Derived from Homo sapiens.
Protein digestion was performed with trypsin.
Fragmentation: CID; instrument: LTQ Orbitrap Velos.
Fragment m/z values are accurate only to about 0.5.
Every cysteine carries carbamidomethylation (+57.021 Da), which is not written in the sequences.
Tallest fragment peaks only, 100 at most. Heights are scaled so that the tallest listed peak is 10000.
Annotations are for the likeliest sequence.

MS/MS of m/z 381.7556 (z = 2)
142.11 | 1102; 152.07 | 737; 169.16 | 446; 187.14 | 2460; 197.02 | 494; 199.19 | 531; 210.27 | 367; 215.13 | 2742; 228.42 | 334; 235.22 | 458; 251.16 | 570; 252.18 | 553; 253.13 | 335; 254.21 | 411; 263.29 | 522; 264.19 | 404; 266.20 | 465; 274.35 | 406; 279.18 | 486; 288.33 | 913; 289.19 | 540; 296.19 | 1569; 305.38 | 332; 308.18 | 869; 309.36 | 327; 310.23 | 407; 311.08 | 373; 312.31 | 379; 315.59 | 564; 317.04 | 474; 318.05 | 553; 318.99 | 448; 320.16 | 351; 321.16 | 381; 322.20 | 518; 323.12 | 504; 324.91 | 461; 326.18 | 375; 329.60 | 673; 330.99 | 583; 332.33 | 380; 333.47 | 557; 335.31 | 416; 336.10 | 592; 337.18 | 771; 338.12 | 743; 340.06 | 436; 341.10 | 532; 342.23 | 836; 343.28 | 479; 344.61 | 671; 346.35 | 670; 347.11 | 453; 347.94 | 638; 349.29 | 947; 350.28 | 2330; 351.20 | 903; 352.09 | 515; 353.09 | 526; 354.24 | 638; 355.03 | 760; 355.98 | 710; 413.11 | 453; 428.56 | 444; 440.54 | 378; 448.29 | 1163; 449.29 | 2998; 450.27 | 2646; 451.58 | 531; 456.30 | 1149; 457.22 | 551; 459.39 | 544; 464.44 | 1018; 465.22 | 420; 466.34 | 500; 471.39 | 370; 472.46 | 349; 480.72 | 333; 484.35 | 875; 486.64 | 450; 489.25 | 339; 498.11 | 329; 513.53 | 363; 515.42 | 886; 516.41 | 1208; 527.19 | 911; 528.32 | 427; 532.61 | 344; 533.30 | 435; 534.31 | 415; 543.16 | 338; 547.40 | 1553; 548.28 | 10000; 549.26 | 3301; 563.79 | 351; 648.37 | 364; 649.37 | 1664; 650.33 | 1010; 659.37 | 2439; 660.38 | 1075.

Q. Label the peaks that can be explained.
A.
- y2 +QK[Label:2H(4)], 279.18
- y3 +A, 350.28
- y4 +V, 449.29
- y5 +V, 548.28
- y6 +T, 649.37
- b2 +LT, 215.13
- b5 +VVA, 484.35
- b3-H2O, 296.19
- b5-H2O, 466.34
- a2, 187.14
- a5, 456.30
- y5 13C, 549.26

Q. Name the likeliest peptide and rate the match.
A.
- LTVVAQK[Label:2H(4)] 98%